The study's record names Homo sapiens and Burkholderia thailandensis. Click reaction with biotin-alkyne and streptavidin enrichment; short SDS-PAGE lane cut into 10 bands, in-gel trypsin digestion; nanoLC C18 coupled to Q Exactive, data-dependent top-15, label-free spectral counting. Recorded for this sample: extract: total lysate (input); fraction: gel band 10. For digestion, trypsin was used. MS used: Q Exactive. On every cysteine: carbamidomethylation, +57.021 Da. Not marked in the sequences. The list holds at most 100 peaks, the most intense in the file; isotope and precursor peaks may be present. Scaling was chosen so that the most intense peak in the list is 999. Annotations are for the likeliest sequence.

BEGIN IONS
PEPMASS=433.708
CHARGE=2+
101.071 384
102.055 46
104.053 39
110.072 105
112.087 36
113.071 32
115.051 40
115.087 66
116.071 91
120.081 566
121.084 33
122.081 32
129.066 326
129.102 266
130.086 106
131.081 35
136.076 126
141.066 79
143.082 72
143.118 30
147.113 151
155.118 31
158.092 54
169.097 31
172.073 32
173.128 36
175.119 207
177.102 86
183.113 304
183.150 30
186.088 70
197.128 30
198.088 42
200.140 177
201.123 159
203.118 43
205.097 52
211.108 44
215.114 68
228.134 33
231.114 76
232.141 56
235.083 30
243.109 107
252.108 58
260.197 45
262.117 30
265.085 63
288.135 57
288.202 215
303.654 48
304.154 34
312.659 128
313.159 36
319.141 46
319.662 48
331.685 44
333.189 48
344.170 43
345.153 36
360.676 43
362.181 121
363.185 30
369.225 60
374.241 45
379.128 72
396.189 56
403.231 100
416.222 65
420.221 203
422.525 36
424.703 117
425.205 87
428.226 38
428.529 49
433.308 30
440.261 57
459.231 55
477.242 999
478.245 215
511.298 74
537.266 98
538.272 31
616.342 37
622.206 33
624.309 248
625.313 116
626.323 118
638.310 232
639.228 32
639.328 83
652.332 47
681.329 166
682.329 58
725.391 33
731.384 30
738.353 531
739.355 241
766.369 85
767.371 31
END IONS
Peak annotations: 175.119: y1, 232.141: y2, 333.189: y3, 420.221: y4, 477.242: y5, 624.309: y6, 312.659: y6++, 681.329: y7, 738.353: y8, 129.066: b2, 186.088: b3, 243.109: b4, 215.114: y2-NH3, 459.231: y5-H2O, 303.654: y6-H2O++, 360.676: y8-H2O++, 101.071: a2, 158.092: a3, 424.703: prec-H2O++, 115.051: int(GG), 177.102: int(GF-CO), 205.097: int(GF), 262.117: int(GGF), 319.141: int(GGFG), 112.087: imm R-NH3, 120.081: imm F, 121.084: imm F iso1, 304.154: y6-H2O++ iso1, 313.159: y6++ iso1, 425.205: prec-H2O++ iso1, 478.245: y5 iso1, 625.313: y6 iso1, 682.329: y7 iso1, 739.355: y8 iso1
Call: GAGGFGSTGR
How sure: 90%
Explained intensity: 54%; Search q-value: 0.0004; Source protein: Deoxyuridine 5'-triphosphate nucleotidohydrolase (dut, Q2T0H6); Species: Burkholderia thailandensis; Observed mass: 865.401 Da; Order not fixed by the main ion series: G1-A2